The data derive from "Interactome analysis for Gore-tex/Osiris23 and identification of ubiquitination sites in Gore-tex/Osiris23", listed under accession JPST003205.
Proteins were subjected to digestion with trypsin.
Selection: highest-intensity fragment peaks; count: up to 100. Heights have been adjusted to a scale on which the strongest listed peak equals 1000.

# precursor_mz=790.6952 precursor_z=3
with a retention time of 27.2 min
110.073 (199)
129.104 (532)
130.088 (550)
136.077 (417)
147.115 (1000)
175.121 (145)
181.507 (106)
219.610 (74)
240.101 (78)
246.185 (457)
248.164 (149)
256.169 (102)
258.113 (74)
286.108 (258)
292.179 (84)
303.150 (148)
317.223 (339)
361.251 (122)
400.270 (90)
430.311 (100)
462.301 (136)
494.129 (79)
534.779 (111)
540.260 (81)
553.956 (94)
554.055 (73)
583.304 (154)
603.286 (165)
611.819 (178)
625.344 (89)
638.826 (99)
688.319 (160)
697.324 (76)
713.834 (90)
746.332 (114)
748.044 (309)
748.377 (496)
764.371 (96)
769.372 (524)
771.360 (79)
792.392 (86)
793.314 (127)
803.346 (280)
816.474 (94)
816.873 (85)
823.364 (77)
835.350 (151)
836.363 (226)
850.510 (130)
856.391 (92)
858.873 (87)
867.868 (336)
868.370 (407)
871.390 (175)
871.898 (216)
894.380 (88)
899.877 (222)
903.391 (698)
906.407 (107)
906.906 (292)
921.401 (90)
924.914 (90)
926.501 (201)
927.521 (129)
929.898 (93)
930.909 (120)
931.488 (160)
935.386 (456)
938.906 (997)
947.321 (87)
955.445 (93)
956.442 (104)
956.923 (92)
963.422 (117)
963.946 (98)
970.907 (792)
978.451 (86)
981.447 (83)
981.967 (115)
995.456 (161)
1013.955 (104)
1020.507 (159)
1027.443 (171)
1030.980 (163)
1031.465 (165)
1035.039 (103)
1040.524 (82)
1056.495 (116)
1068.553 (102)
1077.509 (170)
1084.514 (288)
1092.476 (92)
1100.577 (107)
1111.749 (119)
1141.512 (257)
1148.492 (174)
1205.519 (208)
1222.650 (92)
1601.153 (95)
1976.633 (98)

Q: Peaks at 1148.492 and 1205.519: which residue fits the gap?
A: It works out to 57.027, which fits glycine (G) (residue mass 57.021).

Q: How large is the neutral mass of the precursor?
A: It is 2369.064 Da, since (m/z − 1.00728) × 3 gives that value.

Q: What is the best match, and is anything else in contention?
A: YRM(ox)EM(ox)LYEGPHDDEAAIAVK
Probability: 0.99

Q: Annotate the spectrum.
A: y(1) = 147.115 | y(2) = 246.185 | y(3) = 317.223 | y(4) = 430.311 | y(9) = 931.488 | y(10) = 1068.553 | y(10)^2+ = 534.779 | y(11)^2+ = 583.304 | y(12)^2+ = 611.819 | b(6) = 856.391 | b(8) = 1148.492 | b(9) = 1205.519 | b(13)^2+ = 835.350 | b(14)^2+ = 899.877 | b(15)^2+ = 935.386 | b(16)^2+ = 970.907 | b(17)^2+ = 1027.443 | y(1)-H2O = 129.104 | y(1)-NH3 = 130.088 | b(2)-NH3 = 303.150 | b(7)-CH4SO = 955.445 | b(9)-CH4SO = 1141.512 | a(2) = 292.179 | prec-CH4SO^3+ = 769.372 | internal AAI = 256.169 | imm(H) = 110.073 | imm(Y) = 136.077 | b(7)-CH4SO isotope = 956.442